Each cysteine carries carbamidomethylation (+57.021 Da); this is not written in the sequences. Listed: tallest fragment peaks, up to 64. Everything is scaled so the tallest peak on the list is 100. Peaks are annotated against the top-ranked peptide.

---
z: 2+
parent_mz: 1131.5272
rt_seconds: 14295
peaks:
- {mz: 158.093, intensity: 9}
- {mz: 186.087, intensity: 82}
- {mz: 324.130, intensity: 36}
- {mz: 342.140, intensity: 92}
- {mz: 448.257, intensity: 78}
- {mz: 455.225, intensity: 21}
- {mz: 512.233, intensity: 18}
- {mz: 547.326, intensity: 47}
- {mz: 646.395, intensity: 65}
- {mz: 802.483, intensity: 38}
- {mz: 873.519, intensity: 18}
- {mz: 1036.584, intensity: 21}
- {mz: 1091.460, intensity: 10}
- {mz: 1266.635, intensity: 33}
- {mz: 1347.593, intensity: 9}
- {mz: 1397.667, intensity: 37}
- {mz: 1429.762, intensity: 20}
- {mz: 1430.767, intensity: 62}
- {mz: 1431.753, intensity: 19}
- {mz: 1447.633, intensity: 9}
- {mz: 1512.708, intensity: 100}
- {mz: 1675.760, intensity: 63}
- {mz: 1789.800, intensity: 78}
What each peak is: [(448.257, "y4"), (547.326, "y5 +V"), (646.395, "y6 +V"), (802.483, "y8 +GV"), (873.519, "y9 +A"), (1036.584, "y10 +Y"), (1266.635, "y12 +DD"), (1397.667, "y13 +M"), (1512.708, "y14 +D"), (1675.760, "y15 +Y"), (1789.800, "y16 +N"), (186.087, "b2 +NA"), (342.140, "b4-H2O"), (455.225, "b5-H2O"), (158.093, "a2")]
Suggested sequence: NASSINYDMDDYAGVVVGMLK
Conf.: 0.99
Molecular formula: C97H152N24O34S2
Precursor mass error: +2.4 ppm
Share of listed intensity explained: 81%
Cleavages seen: 12 of 20
Source protein: Biosynthetic arginine decarboxylase (speA, Q88QC7)
Location: 307-327
Protein's organism: Pseudomonas putida

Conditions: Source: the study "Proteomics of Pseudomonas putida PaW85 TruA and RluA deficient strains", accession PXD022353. The sample was sourced from Pseudomonas putida KT2440. The sample: strain: PaW85 (KT2440 isogenic); material: whole cells; genotype: truA deletion; medium: M9 glucose + casamino acids; time: mid-log phase. The enzyme used for digestion was trypsin. The instrument was LTQ Orbitrap XL.